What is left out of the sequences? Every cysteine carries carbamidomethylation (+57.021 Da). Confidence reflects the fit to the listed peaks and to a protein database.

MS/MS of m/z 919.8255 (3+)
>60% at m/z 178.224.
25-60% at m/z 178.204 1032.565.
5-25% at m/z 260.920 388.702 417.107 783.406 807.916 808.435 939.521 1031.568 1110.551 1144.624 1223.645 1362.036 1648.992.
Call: PGLLLCEPTELYNILNQATK[GG]LSR (good)
PTMs: a diglycine remnant of ubiquitin on K20 | Calculated mass: 2756.4531 Da | Precursor error: +0.6 ppm | Share of listed intensity explained: 27% | Backbone bonds with an ion: 6 of 22 | From protein: Serine/threonine/tyrosine-interacting-like protein 1 (STYXL1, Q9Y6J8) | Residues whose order the peaks leave open: P1-E7, T9-E10, Y12-I14, N16-R23
Assigned peaks: y8 (1031.568) | y9 (1144.624) | b11 (1223.645) | b7 (783.406) | y15++ (939.521) | b10 (1110.551)

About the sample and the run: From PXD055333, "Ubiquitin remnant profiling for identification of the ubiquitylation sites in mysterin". The sample under study is from Homo sapiens. The protease here was trypsin. Mass spectrometer Orbitrap Fusion Lumos, fragmentation HCD.